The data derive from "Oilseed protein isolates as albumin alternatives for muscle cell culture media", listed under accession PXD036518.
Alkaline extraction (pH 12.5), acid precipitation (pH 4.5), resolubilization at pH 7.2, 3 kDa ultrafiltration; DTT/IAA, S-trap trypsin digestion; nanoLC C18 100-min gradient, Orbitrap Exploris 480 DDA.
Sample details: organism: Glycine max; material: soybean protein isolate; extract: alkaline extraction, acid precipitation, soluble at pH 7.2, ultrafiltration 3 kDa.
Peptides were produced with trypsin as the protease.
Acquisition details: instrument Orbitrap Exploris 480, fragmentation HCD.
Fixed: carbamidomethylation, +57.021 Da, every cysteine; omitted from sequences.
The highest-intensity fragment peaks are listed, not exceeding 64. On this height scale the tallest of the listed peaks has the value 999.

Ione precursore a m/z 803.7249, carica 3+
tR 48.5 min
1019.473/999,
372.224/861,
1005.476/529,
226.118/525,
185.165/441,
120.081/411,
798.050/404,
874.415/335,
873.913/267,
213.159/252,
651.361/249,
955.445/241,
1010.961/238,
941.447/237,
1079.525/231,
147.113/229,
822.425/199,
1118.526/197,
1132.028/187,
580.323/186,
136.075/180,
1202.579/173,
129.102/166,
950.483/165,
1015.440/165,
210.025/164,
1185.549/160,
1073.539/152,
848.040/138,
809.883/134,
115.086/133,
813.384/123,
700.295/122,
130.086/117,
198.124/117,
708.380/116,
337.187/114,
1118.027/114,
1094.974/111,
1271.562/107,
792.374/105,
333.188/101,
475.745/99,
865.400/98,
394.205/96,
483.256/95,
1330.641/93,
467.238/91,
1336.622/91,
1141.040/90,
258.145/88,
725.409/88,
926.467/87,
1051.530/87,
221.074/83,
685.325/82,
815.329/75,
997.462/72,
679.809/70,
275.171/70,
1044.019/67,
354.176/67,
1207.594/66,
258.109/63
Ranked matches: not identified
Precursor neutral mass: 2408.153 Da